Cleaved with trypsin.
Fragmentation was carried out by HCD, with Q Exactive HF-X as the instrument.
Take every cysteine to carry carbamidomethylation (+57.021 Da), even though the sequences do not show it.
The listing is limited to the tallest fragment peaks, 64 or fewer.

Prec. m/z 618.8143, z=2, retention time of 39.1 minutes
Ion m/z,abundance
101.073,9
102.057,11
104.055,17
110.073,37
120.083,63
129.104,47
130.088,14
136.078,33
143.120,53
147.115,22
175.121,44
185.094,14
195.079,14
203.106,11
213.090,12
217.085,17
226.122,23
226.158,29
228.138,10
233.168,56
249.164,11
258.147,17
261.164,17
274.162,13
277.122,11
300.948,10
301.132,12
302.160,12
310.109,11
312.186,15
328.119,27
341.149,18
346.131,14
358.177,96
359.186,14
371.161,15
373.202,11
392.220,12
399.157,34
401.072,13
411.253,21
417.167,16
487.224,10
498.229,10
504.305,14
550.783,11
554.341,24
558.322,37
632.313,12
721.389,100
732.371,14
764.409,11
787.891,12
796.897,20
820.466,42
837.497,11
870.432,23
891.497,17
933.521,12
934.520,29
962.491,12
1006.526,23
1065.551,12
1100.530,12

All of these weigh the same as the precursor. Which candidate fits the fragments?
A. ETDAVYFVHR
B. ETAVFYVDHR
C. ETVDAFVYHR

A fits best. How many b and y ions does each candidate match? 7 for A, 2 for B and 3 for C.

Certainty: 0.99
Fragment ions:
ion	m/z
a1	102.057
immonium H	110.073
immonium F	120.083
immonium Y	136.078
y1	175.121
a2	203.106
b2-H2O	213.090
y2	312.186
b3-H2O	328.119
b3	346.131
b4-H2O	399.157
y3	411.253
b4	417.167
b5-H2O	498.229
y4	558.322
y5	721.389
y6	820.466
y7	891.497
y8	1006.526